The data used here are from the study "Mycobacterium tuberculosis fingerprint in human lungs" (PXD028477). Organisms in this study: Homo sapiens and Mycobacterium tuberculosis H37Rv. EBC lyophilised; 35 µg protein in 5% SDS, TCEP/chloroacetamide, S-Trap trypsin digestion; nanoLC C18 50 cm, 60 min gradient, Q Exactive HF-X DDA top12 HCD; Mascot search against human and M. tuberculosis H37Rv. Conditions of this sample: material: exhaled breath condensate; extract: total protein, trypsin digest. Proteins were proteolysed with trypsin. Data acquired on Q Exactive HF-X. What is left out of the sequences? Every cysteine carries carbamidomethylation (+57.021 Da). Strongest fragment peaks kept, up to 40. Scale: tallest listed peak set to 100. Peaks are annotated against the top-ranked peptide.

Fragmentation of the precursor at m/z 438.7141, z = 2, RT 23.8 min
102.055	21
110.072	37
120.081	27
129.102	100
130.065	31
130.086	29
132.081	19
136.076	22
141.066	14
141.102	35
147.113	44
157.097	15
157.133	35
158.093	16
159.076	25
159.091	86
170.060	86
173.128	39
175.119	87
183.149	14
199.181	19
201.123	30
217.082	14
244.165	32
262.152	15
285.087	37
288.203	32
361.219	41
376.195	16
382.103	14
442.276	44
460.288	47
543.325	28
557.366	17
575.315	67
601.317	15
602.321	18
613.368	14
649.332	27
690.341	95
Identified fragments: 175.12 is y1 +R, 262.15 is y2 +S, 361.22 is y3 +V, 460.29 is y4 +V, 575.32 is y5 +D, 690.34 is y6 +D, 158.09 is y1-17, 442.28 is y4-18, 159.09 is W immonium
ID: WDDVVSR (0.99)
Chemical formula: C38H57N11O13
Calculated monoisotopic mass: 875.4137 Da
Error: -0.1 ppm
Intensity explained: 35%
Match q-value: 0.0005
Source protein: Mycothione reductase (mtr, P9WHH3)
Position in protein: 77-83
Species: Mycobacterium tuberculosis
Precursor neutral mass: 875.414 Da
Order taken from the database: none